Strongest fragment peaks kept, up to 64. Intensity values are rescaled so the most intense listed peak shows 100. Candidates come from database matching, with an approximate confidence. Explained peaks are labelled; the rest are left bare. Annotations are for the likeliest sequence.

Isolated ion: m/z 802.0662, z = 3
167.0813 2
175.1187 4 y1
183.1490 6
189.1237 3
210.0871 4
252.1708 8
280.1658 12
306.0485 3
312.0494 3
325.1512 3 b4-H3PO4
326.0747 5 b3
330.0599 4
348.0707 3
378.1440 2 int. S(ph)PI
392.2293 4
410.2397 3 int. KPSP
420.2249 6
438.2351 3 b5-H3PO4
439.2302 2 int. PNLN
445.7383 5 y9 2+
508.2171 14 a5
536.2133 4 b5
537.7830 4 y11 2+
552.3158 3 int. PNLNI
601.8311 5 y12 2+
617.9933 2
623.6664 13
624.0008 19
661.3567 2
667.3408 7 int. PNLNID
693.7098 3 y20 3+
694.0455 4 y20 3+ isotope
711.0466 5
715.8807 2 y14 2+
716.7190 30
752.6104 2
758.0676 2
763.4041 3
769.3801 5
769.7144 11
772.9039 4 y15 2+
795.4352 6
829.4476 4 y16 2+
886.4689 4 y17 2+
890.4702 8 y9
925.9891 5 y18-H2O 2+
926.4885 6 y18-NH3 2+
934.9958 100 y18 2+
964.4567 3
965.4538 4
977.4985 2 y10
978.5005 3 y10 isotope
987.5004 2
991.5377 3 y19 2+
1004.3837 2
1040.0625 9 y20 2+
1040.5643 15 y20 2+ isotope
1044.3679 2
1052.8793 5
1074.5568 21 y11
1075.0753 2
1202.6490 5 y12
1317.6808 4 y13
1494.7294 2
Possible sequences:
- GTS(ph)PIPNLNIDKPSPSASSASKR 85%
- GT(ph)SPIPNLNIDKPSPSASSASKR 15%
The fragments leave the site open.
Modified residues: phosphorylation on S3; Elemental formula: C98H167N30O38P; Precursor mass error: -1.1 ppm; Matched intensity: 60%; Bond coverage: 13 of 22

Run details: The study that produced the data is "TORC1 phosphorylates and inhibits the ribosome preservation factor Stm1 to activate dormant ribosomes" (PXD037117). The study covers Saccharomyces cerevisiae and Homo sapiens. The sample: extract: phosphopeptides (Fe(III)-IMAC enrichment). The mass spectrometer used for acquisition was Orbitrap Fusion Lumos.